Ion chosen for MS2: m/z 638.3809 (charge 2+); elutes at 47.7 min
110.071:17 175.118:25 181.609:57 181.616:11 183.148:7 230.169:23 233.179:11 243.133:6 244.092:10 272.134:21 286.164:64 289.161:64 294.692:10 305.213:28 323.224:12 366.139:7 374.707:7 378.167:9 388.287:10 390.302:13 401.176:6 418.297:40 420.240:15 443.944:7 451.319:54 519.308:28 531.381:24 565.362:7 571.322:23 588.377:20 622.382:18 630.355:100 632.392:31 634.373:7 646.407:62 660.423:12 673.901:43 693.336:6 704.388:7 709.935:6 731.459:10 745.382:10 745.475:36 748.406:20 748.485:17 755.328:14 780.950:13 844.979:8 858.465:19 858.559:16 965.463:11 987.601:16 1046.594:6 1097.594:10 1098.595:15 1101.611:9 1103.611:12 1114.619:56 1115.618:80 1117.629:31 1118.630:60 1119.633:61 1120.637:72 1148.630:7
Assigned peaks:
175.118 y1
289.161 y2
630.355 y5
745.382 y6
858.465 y7
418.297 b1
531.381 b2
646.407 b3
745.475 b4
858.559 b5
987.601 b6
272.134 y2-NH3
401.176 y3-NH3
390.302 a1
305.213 cleaved tag
Candidate peptides:
1. (+304.21)-LIDVLENR	99%
Modifications: a TMTpro tag on the N-terminus | Monoisotopic mass: 1274.7519 Da | Cleavages seen: 7 of 7 | Protein match: Probable ATP-dependent RNA helicase DDX23 (DDX23, Q9BUQ8) | Position in protein: 529-536 | Taxon: Homo sapiens | Measured neutral mass: 1274.747 Da | Order taken from the database: none

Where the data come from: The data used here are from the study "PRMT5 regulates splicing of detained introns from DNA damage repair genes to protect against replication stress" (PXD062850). Sample organism: Homo sapiens. Sample conditions: material: Merkel cell carcinoma cells. Proteins were subjected to digestion with trypsin. Fragmentation by HCD; spectra measured on Orbitrap Eclipse.